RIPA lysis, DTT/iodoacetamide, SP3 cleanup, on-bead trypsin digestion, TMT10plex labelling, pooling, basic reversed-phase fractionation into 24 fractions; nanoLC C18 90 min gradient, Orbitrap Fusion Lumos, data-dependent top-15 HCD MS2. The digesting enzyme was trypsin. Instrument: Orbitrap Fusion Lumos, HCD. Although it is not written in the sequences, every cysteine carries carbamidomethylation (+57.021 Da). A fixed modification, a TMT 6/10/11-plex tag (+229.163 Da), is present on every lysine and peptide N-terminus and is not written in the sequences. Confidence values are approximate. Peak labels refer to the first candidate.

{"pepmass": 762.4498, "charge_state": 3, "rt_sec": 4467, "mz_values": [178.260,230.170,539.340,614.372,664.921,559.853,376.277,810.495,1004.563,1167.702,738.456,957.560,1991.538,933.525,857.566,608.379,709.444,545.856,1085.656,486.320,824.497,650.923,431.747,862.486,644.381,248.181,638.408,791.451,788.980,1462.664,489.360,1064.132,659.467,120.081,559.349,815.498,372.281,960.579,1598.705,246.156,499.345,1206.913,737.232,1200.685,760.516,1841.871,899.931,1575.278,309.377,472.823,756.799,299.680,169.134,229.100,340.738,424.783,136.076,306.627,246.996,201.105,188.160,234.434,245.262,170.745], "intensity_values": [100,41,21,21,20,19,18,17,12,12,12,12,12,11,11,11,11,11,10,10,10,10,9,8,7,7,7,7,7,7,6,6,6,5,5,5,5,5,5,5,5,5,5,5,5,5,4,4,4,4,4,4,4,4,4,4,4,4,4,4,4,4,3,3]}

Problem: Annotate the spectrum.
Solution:
m/z 230.17: tag ion
m/z 539.34: b3-H2O
m/z 376.28: y1
m/z 1004.56: b8
m/z 1167.70: y9-NH3
m/z 933.53: b7
m/z 857.57: y6
m/z 1085.66: y8
m/z 862.49: b6
m/z 644.38: b4
m/z 791.45: b5
m/z 489.36: y2
m/z 659.47: y4
m/z 120.08: imm(F)
m/z 1200.69: b10
m/z 760.52: y5

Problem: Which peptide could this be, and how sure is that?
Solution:
#1 VLDSFAAAPVPMPTAVLK | confident, 99%
Likely co-fragmented peptide: GLVDKFPLFTAVYK/3 at m/z 762.47, with b3 499.35, b4 614.37, y3 638.41, y4 709.44, y5 810.50, y6 957.56